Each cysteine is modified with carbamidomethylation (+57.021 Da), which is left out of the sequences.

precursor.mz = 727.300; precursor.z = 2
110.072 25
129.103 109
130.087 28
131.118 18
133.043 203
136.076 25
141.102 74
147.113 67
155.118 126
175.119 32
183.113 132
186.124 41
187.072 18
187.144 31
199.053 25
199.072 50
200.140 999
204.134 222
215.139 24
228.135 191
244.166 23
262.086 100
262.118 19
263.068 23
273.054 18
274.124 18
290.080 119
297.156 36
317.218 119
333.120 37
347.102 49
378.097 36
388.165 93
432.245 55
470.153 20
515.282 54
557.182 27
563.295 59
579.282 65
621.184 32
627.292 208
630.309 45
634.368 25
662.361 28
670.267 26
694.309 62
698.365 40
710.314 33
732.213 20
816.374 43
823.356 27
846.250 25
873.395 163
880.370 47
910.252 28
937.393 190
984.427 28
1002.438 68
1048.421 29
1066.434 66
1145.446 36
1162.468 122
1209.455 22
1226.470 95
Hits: {"NICEGGEDM(+15.99)DIGK": "confident, 99%"}
Elemental formula: C56H92N16O25S2; Calculated monoisotopic mass: 1452.5861 Da; Intensity explained: 73%; Cleavages seen: 11 of 12; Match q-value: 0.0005; Measured neutral mass: 1452.585 Da; Order not fixed by the main ion series: N1-I2
Fragment matches: [(129.103, "y1-H2O"), (130.087, "y1-NH3"), (133.043, "imm. C(cam)"), (147.113, "y1"), (186.124, "y2-H2O"), (187.072, "internal EG"), (200.140, "a2"), (204.134, "y2"), (228.135, "b2"), (262.086, "internal CE-CO"), (263.068, "internal DM(+15.99)"), (274.124, "internal IC"), (290.080, "internal CE"), (317.218, "y3"), (347.102, "internal CEG"), (378.097, "internal DM(+15.99)D"), (388.165, "b3"), (432.245, "y4"), (515.282, "y5-CH4SO"), (579.282, "y5"), (630.309, "y6-CH4SO"), (694.309, "y6"), (816.374, "y8-CH4SO"), (823.356, "y7"), (873.395, "y9-CH4SO"), (880.370, "y8"), (937.393, "y9"), (1002.438, "y10-CH4SO"), (1048.421, "y10-H2O"), (1066.434, "y10"), (1162.468, "y11-CH4SO"), (1226.470, "y11")]

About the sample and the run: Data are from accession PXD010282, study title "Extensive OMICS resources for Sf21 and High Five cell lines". Species in the dataset: Spodoptera frugiperda and Trichoplusia ni. Sample conditions: strain: Sf21; material: cells; extract: tryptic peptides, high pH reversed-phase prefractionated; method: MaxQuant Andromeda peak list, HCD FTMS. Protease: trypsin. Multiply charged fragments may be listed at their singly charged m/z, since the data were charge-deconvoluted.